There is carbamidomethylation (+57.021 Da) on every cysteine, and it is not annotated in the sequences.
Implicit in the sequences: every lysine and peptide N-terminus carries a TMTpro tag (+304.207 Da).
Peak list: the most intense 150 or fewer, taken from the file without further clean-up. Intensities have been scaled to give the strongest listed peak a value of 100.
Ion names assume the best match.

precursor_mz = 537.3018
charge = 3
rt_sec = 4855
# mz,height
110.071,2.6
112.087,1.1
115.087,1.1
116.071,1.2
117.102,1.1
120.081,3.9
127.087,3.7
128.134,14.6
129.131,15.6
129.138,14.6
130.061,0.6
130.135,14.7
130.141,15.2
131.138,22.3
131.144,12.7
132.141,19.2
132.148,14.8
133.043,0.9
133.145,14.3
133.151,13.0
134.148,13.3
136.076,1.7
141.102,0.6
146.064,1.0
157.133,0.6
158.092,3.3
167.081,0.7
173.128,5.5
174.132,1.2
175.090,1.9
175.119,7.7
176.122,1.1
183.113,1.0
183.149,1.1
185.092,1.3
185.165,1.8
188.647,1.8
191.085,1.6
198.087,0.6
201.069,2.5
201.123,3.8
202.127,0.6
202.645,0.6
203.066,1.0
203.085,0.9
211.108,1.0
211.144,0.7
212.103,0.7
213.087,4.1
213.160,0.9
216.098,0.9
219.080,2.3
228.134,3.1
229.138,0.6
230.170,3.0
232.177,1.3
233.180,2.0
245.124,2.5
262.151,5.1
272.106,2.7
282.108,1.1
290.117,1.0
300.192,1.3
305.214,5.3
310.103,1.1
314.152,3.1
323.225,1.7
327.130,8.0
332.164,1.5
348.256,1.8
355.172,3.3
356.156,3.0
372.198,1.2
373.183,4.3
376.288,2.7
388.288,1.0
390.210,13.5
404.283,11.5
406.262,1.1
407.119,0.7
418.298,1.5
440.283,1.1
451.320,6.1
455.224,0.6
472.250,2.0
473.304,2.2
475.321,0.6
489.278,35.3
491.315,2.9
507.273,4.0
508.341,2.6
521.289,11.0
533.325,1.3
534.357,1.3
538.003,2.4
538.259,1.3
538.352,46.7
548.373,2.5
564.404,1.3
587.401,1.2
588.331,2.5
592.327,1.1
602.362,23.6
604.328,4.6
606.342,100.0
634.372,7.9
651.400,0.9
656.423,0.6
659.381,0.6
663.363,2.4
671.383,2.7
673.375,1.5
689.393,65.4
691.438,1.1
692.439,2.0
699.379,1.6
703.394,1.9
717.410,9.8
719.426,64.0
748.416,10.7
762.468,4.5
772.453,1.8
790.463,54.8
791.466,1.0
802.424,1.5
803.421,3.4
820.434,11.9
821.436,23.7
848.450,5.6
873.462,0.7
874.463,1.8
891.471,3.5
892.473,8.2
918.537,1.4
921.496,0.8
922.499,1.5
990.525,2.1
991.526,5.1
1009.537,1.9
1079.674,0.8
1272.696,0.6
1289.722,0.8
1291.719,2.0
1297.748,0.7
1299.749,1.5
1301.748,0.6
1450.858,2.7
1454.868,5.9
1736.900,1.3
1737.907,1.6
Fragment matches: 112.09 [imm. R-NH3]; 128.13 [tag reporter]; 129.13 [tag reporter]; 129.14 [tag reporter]; 130.14 [tag reporter]; 130.14 [tag reporter]; 131.14 [tag reporter]; 131.14 [tag reporter]; 132.14 [tag reporter]; 132.15 [tag reporter]; 133.15 [tag reporter]; 133.15 [tag reporter]; 134.15 [tag reporter]; 158.09 [y1-NH3]; 173.13 [internal SL-CO]; 174.13 [internal SL-CO+i]; 175.09 [internal AM-CO]; 175.12 [y1]; 176.12 [y1+i]; 183.11 [internal SL-H2O]; 185.17 [internal LV-CO]; 191.09 [internal MS-CO]; 198.09 [internal QS-H2O]; 201.07 [internal MS-H2O]; 201.12 [internal SL]; 202.13 [internal SL+i]; 203.07 [internal SD]; 203.09 [internal AM]; 213.16 [internal LV]; 216.10 [internal QS]; 219.08 [internal MS]; 228.13 [internal VQ]; 229.14 [internal VQ+i]; 245.12 [y2-NH3]; 262.15 [y2]; 272.11 [internal AMS-H2O]; 290.12 [internal AMS]; 300.19 [internal SLV]; 305.21 [whole tag]; 314.15 [internal MSL-H2O]; 332.16 [internal MSL]; 372.20 [y3-H2O]; 373.18 [y3-NH3]; 376.29 [a1]; 390.21 [y3]; 404.28 [b1]; 472.25 [y4-NH3]; 473.30 [b2-H2O]; 489.28 [y4]; 491.32 [b2]; 588.33 [b3-H2O]; 602.36 [y5]; 606.34 [b3]; 671.38 [y6-H2O]; 689.39 [y6]; 719.43 [b4]; 762.47 [a5]; 772.45 [b5-H2O]; 790.46 [b5]; 791.47 [b5+i]; 802.42 [y7-H2O]; 820.43 [y7]; 873.46 [y8-H2O]; 891.47 [y8]; 921.50 [b6]; 990.53 [b7-H2O]
Likeliest peptide: VSDLAMSLVQSR
Estimated confidence: very strong
PTMs: only the fixed ones
Precursor error: +0.4 ppm
Backbone bonds with an ion: 11 of 11
Precursor neutral mass: 1608.884 Da
Specificity: one end was not made by the enzyme

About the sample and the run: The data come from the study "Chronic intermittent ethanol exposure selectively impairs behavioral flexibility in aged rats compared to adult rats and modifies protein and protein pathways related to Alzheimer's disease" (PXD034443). Species sampled: Rattus norvegicus. Sample details: material: hippocampus; time: aged (70 weeks old at start); tmt mix: ethanol gavage and water gavage rats; fraction: 13. Digestion protease: trypsin. Instrument: Q Exactive HF.